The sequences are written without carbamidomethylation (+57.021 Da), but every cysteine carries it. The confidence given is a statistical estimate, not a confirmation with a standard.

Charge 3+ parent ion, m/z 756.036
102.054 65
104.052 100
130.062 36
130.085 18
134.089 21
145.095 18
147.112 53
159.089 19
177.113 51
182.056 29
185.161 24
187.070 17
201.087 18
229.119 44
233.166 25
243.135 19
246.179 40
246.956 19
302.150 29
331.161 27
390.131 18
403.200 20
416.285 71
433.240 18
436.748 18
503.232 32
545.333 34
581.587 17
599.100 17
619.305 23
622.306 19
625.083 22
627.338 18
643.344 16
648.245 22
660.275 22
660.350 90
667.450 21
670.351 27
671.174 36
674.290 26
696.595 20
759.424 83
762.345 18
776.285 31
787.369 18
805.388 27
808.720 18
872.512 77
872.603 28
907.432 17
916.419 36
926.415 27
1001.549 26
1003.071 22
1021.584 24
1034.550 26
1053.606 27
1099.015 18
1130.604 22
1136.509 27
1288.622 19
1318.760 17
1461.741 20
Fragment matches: 147.112 y1; 246.179 y2; 416.285 y4; 545.333 y5; 660.350 y6; 759.424 y7; 872.512 y8; 1001.549 y9; 1130.604 y10; 1461.741 y13; 433.240 b4; 619.305 b6; 805.388 b7; 1136.509 b10; 130.085 y1-NH3; 622.306 y11-H2O++; 302.150 b3-H2O; 787.369 b7-H2O; 916.419 b8-H2O; 145.095 a2; 187.070 internal DA; 201.087 internal EA; 229.119 internal LD; 243.135 internal EL; 390.131 internal MEE; 102.054 imm. E; 104.052 imm. M; 159.089 imm. W
Candidate sequences:
1) ATFLDAWEAMEELVDEGLVK	99%
PTMs: none; Elemental formula: C102H156N22O34S; Calculated mass: 2265.0875 Da; Protein: Aldo-keto reductase family 1 member B10 (AKR1B10, O60218); Neutral mass: 2265.086 Da

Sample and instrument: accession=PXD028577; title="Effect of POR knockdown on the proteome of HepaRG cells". Species of origin: Homo sapiens. Sample details: strain: HepaRG; material: differentiated HepaRG cells; genotype: vector control. Digestion was done with trypsin. Which instrument? 6550 iFunnel Q-TOF LC/MS.